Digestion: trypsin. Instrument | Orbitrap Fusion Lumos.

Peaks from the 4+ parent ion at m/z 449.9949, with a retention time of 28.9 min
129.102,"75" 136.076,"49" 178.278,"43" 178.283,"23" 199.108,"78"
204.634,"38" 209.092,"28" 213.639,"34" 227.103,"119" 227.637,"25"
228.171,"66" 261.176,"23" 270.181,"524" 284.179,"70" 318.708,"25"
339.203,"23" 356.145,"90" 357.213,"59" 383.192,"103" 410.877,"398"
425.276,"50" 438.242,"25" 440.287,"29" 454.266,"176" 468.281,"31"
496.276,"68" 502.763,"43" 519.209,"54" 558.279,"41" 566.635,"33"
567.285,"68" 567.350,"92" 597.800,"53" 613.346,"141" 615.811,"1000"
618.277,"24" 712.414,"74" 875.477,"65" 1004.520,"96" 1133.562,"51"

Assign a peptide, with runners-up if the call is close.
VKEPLPEEYVYFRK, probability 99%

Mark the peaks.
y(9)^2	615.81
y(9)^3	410.88
b(4)	454.27
y(4)	613.35
internal-EP	227.10
y(7)	1004.52
b(5)	567.35
internal-PEE	356.15
internal-EP-CO	199.11
y(1)-H2O	129.10
y(5)	712.41
b(5)^2	284.18
y(8)^2	567.29
b(2)	228.17
y(6)	875.48
b(3)	357.21
internal-PEEY	519.21
y(8)	1133.56
imm Y	136.08
y(7)^2	502.76
y(8)-H2O^2	558.28
y(13)^3	566.64
internal-KEPL	468.28
internal-EP-H2O	209.09
b(4)^2	227.64
y(6)^2	438.24
internal-PEEYV	618.28
b(3)-H2O	339.20

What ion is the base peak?
The peak at m/z 615.811 belongs to y(9)^2, i.e. the last 9 residues (PEEYVYFRK), charge 2+.

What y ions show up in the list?
y4, y5, y6, y7, y8, y9 and y13.